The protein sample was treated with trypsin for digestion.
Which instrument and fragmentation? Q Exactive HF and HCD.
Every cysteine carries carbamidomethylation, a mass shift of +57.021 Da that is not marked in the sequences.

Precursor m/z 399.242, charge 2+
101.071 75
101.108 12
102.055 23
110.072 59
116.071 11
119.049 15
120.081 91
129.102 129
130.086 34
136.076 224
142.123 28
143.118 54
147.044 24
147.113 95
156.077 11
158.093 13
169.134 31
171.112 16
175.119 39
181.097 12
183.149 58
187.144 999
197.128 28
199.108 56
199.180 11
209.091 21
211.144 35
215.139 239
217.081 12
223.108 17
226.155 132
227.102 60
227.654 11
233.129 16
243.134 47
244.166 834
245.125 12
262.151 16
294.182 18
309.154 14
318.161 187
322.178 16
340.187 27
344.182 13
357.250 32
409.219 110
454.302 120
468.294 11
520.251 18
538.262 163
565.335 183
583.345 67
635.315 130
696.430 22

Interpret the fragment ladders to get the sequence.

Taking the precursor at m/z 399.242 with its charge of 2+, we get a neutral mass of 796.469 Da.

y series | from C-terminus | start H2O + H+ (19.018):
y1 147.113: +128.095 = K
y2 244.166: +97.053 = P
y3 357.250: +113.084 = L/I
y4 454.302: +97.052 = P
y5 583.345: +129.043 = E
y6 696.430: +113.085 = L/I
What remains between the final y ion and the whole peptide (MH+)? 101.05 = T

b series, reading in from the N-terminus, initial value a proton (1.007):
b2 215.139: +214.132 = tentatively L/I + T, order unknown
b3 344.182: +129.043 = E

Peptide matched to the spectrum: TLEPIPK, computed mass 796.469 Da. The ladders do not distinguish L from I.

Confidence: confident
Peak labels:
Imm-K: 101.108
Imm-E: 102.055
y1-18: 129.102
y1-17: 130.086
y1: 147.113
int(PI-28): 183.149
a2: 187.144
b2-18: 197.128
int(EP-28): 199.108
int(EP-18): 209.091
int(PI): 211.144
b2: 215.139
y2-18: 226.155
int(EP): 227.102
y4(2+): 227.654
int(LE): 243.134
y2: 244.166
int(LEP-18): 322.178
int(LEP): 340.187
b3: 344.182
y3: 357.250
y4: 454.302
y5-18: 565.335
y5: 583.345
y6: 696.430